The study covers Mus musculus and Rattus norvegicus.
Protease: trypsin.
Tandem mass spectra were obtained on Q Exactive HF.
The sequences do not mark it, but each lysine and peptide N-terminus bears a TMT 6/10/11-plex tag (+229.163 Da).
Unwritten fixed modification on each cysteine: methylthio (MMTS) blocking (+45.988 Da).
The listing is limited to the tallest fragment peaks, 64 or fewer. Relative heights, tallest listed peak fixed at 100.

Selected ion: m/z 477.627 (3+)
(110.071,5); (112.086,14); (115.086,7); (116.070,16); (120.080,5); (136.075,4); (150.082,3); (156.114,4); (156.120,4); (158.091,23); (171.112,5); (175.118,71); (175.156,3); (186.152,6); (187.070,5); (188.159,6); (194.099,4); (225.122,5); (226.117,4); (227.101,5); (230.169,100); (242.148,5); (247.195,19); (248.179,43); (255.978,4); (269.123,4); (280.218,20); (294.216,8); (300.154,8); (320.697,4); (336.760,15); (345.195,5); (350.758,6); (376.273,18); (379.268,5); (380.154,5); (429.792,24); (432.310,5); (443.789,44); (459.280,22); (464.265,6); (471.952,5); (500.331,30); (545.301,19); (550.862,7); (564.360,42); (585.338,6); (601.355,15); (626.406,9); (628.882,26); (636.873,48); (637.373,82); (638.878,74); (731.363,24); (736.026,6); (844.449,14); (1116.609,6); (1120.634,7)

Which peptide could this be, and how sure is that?
KLGELQER [99%]

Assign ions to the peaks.
imm(R-NH3) (112.086), y1-NH3 (158.091), y1 (175.118), cleaved tag (230.169), b1 2+ (294.216), int(LGE) (300.154), b2 2+ (350.758), b3 2+ (379.268), b4 2+ (443.789), precursor-NH3 3+ (471.952), b5 2+ (500.331), y4 (545.301), b6 2+ (564.360), b7 2+ (628.882), y6 (731.363), y7 (844.449)